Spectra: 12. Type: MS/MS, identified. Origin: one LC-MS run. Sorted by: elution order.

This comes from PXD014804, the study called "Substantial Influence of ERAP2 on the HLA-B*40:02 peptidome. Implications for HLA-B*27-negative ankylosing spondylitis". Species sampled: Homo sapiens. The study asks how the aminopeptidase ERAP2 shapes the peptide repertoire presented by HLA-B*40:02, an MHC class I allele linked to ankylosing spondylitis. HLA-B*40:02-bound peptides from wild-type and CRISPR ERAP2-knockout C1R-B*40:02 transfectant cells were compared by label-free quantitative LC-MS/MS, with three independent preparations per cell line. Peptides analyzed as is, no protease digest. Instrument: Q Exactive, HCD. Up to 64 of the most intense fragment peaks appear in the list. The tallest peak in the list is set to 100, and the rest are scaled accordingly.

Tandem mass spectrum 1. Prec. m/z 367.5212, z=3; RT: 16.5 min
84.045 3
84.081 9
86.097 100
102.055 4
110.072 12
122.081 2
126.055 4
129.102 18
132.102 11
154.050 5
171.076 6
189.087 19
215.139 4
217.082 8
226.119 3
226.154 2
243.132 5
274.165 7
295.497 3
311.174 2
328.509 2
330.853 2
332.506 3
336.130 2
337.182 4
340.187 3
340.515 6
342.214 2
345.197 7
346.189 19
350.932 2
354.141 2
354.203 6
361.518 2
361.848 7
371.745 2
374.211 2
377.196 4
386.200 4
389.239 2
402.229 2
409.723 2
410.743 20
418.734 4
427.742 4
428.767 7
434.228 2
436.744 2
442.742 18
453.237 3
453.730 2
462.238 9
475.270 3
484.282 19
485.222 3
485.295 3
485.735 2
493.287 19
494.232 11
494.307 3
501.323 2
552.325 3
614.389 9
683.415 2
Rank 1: SEHM[Oxidation]RPSKL, 90%
Modified residues: oxidation on M4
Formula: C45H77N15O15S
Calculated mass: 1099.5444 Da
Precursor mass error: -2.4 ppm
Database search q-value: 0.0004
Species: Homo sapiens
Neutral mass: 1099.542 Da
Fragment matches: 84.045 is imm E-H2O | 84.081 is imm K-NH3 | 86.097 is imm L/I | 102.055 is imm E | 110.072 is imm H | 132.102 is y1 | 189.087 is a2 | 217.082 is b2 | 295.497 is y7 3+ | 336.130 is b3-H2O | 342.214 is y6-CH4SO 2+ | 346.189 is p-CH4SO 3+ | 354.141 is b3 | 361.518 is p-H2O 3+ | 361.848 is p-NH3 3+ | 374.211 is y6 2+ | 410.743 is y7-CH4SO 2+ | 434.228 is y7-NH3 2+ | 442.742 is y7 2+ | 683.415 is y6-CH4SO

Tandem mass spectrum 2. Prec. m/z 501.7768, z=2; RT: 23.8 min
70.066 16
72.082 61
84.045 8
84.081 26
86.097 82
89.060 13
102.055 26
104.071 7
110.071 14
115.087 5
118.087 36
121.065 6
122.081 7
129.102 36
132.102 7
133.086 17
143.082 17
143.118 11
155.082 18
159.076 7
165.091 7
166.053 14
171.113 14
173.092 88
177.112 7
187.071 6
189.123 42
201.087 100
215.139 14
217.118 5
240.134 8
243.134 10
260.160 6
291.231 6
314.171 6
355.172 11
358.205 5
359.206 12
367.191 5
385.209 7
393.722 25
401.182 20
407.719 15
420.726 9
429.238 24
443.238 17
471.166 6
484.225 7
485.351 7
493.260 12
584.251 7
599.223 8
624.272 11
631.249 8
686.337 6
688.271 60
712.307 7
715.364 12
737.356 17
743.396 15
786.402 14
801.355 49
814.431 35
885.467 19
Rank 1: KEKEEVAAV, 90%
Modified residues: none
Formula: C43H75N11O16
Calculated mass: 1001.5393 Da
Precursor mass error: -0.3 ppm
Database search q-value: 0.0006
Species: Homo sapiens
Neutral mass: 1001.539 Da
Fragment matches: 72.082 is imm V | 84.045 is imm E-H2O | 84.081 is imm K-NH3 | 102.055 is imm E | 118.087 is y1 | 171.113 is y2-H2O | 189.123 is y2 | 240.134 is b2-H2O | 260.160 is y3 | 407.719 is b7 2+ | 443.238 is b8 2+ | 493.260 is p-NH3 2+ | 743.396 is b6 | 814.431 is b7 | 885.467 is b8
Probable second peptide in the scan: AELGM[Oxidation]EHQA/2 at m/z 501.22, with 201.087 is b2 | 314.171 is b3 | 355.172 is y3 | 631.249 is y5 | 688.271 is y6 | 801.355 is y7

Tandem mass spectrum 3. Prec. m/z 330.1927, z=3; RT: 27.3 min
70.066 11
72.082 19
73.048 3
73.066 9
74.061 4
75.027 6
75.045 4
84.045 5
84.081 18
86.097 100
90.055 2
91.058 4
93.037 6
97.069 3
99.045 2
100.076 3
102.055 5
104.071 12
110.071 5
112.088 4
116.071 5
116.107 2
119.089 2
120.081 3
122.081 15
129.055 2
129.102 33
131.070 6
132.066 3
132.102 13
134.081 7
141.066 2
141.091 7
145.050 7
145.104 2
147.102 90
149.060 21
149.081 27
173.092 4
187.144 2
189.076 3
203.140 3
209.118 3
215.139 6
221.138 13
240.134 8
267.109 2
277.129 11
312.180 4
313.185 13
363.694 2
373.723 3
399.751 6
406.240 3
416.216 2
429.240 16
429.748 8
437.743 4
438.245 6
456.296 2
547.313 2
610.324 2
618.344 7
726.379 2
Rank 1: LEKADKTAL, 99%
Modified residues: none
Formula: C43H77N11O15
Calculated mass: 987.5601 Da
Precursor mass error: -3.8 ppm
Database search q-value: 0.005
Species: Homo sapiens
Neutral mass: 987.556 Da
Fragment matches: 74.061 is imm T | 84.045 is imm E-H2O | 84.081 is imm K-NH3 | 86.097 is imm L/I | 102.055 is imm E | 132.102 is y1 | 203.140 is y2 | 215.139 is a2 | 373.723 is y7 2+ | 416.216 is int. ADKT | 429.240 is b8 2+ | 438.245 is y8 2+ | 547.313 is y5 | 618.344 is y6

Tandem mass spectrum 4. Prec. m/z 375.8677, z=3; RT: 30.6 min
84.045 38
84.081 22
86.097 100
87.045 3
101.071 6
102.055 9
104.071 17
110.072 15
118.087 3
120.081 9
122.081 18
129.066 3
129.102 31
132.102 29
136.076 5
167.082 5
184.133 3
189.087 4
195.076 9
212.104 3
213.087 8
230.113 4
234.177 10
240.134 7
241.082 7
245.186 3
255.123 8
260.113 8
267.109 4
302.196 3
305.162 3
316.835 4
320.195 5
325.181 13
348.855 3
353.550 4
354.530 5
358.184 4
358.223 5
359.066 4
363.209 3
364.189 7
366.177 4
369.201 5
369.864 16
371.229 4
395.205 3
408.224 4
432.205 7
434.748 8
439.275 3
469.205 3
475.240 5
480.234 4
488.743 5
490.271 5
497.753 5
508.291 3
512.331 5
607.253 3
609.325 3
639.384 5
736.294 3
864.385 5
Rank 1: QETQHEKIL, 98%
Modified residues: none
Formula: C48H80N14O17
Calculated mass: 1124.5826 Da
Precursor mass error: -1.2 ppm
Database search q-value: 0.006
Species: Homo sapiens
Neutral mass: 1124.581 Da
Fragment matches: 84.045 is imm E-H2O | 84.081 is imm K-NH3 | 86.097 is imm L/I | 101.071 is a1 | 102.055 is imm E | 110.072 is imm H | 132.102 is y1 | 230.113 is a2 | 241.082 is b2-NH3 | 245.186 is y2 | 267.109 is int. HE | 320.195 is y5 2+ | 369.864 is p-H2O 3+ | 371.229 is int. EKI | 395.205 is int. HEK | 432.205 is b7-H2O 2+ | 434.748 is y7 2+ | 469.205 is b4-H2O | 488.743 is b8-H2O 2+ | 497.753 is b8 2+ | 508.291 is int. HEKI | 607.253 is b5-NH3 | 639.384 is y5 | 736.294 is b6-NH3 | 864.385 is b7-NH3

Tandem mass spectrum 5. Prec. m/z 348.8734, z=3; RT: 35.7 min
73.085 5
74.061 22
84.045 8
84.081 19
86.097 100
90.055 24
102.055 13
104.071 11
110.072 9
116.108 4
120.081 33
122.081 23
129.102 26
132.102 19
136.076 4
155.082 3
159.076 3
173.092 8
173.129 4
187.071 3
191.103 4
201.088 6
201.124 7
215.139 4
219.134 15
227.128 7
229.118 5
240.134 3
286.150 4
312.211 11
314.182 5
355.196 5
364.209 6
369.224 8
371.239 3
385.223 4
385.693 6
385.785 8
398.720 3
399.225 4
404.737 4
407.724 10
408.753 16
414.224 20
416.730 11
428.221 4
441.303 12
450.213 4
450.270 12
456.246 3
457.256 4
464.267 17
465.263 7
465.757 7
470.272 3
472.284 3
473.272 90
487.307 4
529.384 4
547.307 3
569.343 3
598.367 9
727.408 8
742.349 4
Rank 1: VERIAKESL, 99%
Modified residues: none
Formula: C45H81N13O15
Calculated mass: 1043.5975 Da
Precursor mass error: +0.8 ppm
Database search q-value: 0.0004
Species: Homo sapiens
Neutral mass: 1043.598 Da
Fragment matches: 84.045 is imm E-H2O | 84.081 is imm K-NH3 | 86.097 is imm L/I | 102.055 is imm E | 132.102 is y1 | 201.124 is a2 | 219.134 is y2 | 229.118 is b2 | 385.223 is b3 | 404.737 is b7-H2O 2+ | 408.753 is y7 2+ | 457.256 is b8 2+ | 464.267 is y8-H2O 2+ | 470.272 is int. ERIA | 473.272 is y8 2+ | 547.307 is y5 | 569.343 is b5

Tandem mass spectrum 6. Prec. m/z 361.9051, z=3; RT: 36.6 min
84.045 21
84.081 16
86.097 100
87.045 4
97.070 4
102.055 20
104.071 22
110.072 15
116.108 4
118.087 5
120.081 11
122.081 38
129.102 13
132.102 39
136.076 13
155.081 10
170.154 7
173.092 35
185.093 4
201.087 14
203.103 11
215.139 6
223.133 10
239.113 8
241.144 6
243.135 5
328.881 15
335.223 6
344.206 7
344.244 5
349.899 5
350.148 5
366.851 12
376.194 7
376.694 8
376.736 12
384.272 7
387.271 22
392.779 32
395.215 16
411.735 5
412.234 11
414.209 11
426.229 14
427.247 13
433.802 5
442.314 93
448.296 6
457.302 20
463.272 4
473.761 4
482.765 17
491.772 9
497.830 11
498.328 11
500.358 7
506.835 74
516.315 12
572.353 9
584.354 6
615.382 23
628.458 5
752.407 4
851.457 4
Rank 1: AEVRKIIRV, 99%
Modified residues: none
Formula: C48H90N16O12
Calculated mass: 1082.6924 Da
Precursor mass error: +1.0 ppm
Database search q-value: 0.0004
Species: Homo sapiens
Neutral mass: 1082.693 Da
Fragment matches: 84.045 is imm E-H2O | 84.081 is imm K-NH3 | 86.097 is imm L/I | 102.055 is imm E | 118.087 is y1 | 173.092 is a2 | 201.087 is b2 | 384.272 is int. VRK | 387.271 is y3 | 392.779 is y6 2+ | 433.802 is y7-NH3 2+ | 442.314 is y7 2+ | 497.830 is y8-H2O 2+ | 498.328 is y8-H2O 2+ iso1 | 500.358 is y4 | 506.835 is y8 2+ | 584.354 is b5

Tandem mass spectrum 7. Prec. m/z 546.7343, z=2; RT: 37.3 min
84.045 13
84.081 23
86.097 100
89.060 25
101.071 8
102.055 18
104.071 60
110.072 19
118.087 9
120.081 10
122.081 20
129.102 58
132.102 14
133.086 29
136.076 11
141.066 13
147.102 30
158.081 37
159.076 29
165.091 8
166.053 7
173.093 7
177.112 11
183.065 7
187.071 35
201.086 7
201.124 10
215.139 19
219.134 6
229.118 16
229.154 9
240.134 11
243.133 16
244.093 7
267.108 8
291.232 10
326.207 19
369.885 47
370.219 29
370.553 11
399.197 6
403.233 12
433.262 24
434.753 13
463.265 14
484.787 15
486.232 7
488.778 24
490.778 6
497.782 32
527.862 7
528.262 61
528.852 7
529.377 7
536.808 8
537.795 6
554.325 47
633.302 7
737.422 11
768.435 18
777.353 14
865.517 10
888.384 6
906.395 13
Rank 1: GEEGSFSHGSV, 90%
Modified residues: none
Formula: C45H65N13O19
Calculated mass: 1091.4520 Da
Precursor mass error: +1.9 ppm
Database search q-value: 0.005
Species: Homo sapiens
Neutral mass: 1091.454 Da
Fragment matches: 84.045 is imm E-H2O | 102.055 is imm E | 110.072 is imm H | 118.087 is y1 | 120.081 is imm F | 159.076 is a2 | 187.071 is b2 | 399.197 is y4 | 486.232 is y5 | 633.302 is y6 | 777.353 is y8 | 888.384 is y9-H2O | 906.395 is y9

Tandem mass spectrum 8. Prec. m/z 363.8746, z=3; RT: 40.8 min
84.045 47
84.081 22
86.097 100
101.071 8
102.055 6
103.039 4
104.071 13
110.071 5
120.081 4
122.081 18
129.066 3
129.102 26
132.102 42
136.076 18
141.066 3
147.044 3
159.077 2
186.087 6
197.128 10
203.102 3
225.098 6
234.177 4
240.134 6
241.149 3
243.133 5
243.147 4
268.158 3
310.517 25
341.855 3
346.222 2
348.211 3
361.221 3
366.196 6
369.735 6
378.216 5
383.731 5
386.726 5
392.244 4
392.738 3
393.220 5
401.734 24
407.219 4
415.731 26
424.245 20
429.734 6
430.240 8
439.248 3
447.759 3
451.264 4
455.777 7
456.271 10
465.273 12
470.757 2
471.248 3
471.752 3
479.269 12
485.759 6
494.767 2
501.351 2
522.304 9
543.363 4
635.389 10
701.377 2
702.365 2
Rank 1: KELGRM[Oxidation]VQL, 90%
Modified residues: oxidation on M6
Formula: C46H84N14O14S
Calculated mass: 1088.6012 Da
Precursor mass error: +0.7 ppm
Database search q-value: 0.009
Species: Homo sapiens
Neutral mass: 1088.602 Da
Fragment matches: 84.045 is imm E-H2O | 84.081 is imm K-NH3 | 86.097 is imm L/I | 101.071 is imm Q | 102.055 is imm E | 132.102 is y1 | 240.134 is b2-H2O | 243.133 is y2-NH3 | 366.196 is b6 2+ | 407.219 is b7-NH3 2+ | 415.731 is b7 2+ | 470.757 is b8-H2O 2+ | 471.248 is b8-NH3 2+ | 471.752 is b8-NH3 2+ iso1 | 702.365 is y6-NH3

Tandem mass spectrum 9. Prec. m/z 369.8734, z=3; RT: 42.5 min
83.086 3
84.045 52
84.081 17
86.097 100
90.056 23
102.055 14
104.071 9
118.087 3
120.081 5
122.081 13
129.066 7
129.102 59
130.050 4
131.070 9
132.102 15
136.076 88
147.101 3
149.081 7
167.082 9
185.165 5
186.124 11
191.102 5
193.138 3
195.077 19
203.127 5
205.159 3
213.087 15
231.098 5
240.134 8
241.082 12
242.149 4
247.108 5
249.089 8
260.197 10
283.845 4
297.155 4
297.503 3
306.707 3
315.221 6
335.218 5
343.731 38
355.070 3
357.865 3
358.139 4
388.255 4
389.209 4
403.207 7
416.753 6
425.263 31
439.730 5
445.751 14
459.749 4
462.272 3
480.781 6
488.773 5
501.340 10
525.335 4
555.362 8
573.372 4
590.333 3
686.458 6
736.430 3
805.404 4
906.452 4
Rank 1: EEYGKLQKI, 99%
Modified residues: none
Formula: C50H82N12O16
Calculated mass: 1106.5972 Da
Precursor mass error: +1.1 ppm
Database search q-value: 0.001
Species: Homo sapiens
Neutral mass: 1106.598 Da
Fragment matches: 84.045 is imm E-H2O | 84.081 is imm K-NH3 | 86.097 is imm L/I | 102.055 is a1 | 132.102 is y1 | 136.076 is imm Y | 186.124 is int. GK | 231.098 is a2 | 241.082 is b2-H2O | 242.149 is int. LQ | 260.197 is y2 | 283.845 is y7 3+ | 306.707 is y5-NH3 2+ | 315.221 is y5 2+ | 335.218 is y6-NH3 2+ | 343.731 is y6 2+ | 388.255 is y3 | 416.753 is y7-NH3 2+ | 425.263 is y7 2+ | 462.272 is int. YGKL | 480.781 is y8-H2O 2+ | 501.340 is y4 | 686.458 is y6

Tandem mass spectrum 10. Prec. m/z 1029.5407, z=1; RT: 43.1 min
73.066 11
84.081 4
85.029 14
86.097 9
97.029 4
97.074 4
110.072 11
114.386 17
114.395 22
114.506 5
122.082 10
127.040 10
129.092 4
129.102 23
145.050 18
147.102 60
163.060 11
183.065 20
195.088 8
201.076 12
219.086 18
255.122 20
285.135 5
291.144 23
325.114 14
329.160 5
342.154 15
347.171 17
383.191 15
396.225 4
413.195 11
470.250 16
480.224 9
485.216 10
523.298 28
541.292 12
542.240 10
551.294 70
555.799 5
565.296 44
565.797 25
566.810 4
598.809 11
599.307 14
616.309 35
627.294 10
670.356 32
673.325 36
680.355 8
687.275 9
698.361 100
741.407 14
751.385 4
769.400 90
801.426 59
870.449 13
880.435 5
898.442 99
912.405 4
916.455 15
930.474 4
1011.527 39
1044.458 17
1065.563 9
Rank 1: VEKGHFAEL, 99%
Modified residues: none
Formula: C47H72N12O14
Calculated mass: 1028.5291 Da
Precursor mass error: +4.2 ppm
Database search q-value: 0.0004
Species: Homo sapiens
Neutral mass: 1028.533 Da
Fragment matches: 84.081 is imm K-NH3 | 86.097 is imm L/I | 110.072 is imm H | 195.088 is int. GH | 285.135 is int. HF | 342.154 is int. GHF | 396.225 is b4-H2O | 413.195 is int. GHFA | 470.250 is int. KGHF | 485.216 is int. HFAE | 523.298 is a5 | 551.294 is b5 | 616.309 is y5 | 673.325 is y6 | 680.355 is b6-H2O | 698.361 is b6 | 741.407 is a7 | 751.385 is b7-H2O | 769.400 is b7 | 801.426 is y7 | 870.449 is a8 | 880.435 is b8-H2O | 898.442 is b8 | 930.474 is y8 | 1011.527 is p-H2O

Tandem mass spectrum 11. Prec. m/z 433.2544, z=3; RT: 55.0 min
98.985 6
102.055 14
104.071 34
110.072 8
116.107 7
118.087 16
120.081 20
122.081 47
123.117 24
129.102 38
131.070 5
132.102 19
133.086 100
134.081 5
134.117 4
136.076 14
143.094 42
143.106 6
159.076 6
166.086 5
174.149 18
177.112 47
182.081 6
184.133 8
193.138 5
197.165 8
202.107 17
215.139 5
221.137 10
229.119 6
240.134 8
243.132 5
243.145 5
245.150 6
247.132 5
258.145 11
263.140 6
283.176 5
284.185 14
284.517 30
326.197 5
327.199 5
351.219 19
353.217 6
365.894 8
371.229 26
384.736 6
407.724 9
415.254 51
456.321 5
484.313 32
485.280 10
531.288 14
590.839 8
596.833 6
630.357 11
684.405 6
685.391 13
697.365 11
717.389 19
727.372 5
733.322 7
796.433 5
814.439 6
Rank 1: KELLPSVRQEV, 99%
Modified residues: none
Formula: C57H100N16O18
Calculated mass: 1296.7402 Da
Precursor mass error: +0.9 ppm
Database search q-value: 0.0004
Species: Homo sapiens
Neutral mass: 1296.741 Da
Fragment matches: 102.055 is imm E | 118.087 is y1 | 177.112 is b3-H2O 2+ | 229.119 is y2-H2O | 240.134 is b2-H2O | 258.145 is b2 | 353.217 is b3-H2O | 371.229 is b3 | 407.724 is y7 2+ | 456.321 is a4 | 484.313 is b4 | 531.288 is y4 | 590.839 is b10 2+ | 630.357 is y5 | 697.365 is int. PSVRQE | 717.389 is y6 | 796.433 is y7-H2O | 814.439 is y7

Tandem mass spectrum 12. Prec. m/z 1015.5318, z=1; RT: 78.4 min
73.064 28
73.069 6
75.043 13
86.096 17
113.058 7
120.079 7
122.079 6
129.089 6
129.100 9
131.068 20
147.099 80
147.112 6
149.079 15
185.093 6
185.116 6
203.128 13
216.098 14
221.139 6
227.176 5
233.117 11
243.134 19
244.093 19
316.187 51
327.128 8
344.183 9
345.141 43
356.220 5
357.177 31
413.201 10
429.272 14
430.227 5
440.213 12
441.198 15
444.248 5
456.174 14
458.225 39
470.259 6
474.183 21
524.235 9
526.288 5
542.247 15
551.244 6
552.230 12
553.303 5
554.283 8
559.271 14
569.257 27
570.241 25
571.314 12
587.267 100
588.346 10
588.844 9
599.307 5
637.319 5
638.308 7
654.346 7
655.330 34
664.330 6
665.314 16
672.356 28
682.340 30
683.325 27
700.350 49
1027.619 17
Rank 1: LETNEIPSL, 99%
Modified residues: none
Formula: C44H74N10O17
Calculated mass: 1014.5233 Da
Precursor mass error: +1.2 ppm
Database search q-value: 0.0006
Species: Homo sapiens
Neutral mass: 1014.525 Da
Fragment matches: 86.096 is imm L/I | 185.093 is int. PS | 216.098 is int. TN | 243.134 is b2 | 244.093 is int. NE | 316.187 is y3 | 327.128 is int. ETN-H2O | 344.183 is b3 | 345.141 is int. ETN | 357.177 is int. NEI | 429.272 is y4 | 430.227 is a4 | 440.213 is b4-H2O | 441.198 is b4-NH3 | 458.225 is b4 | 474.183 is int. ETNE | 559.271 is a5 | 569.257 is b5-H2O | 570.241 is b5-NH3 | 587.267 is b5 | 654.346 is y6-H2O | 655.330 is y6-NH3 | 672.356 is y6 | 682.340 is b6-H2O | 683.325 is b6-NH3 | 700.350 is b6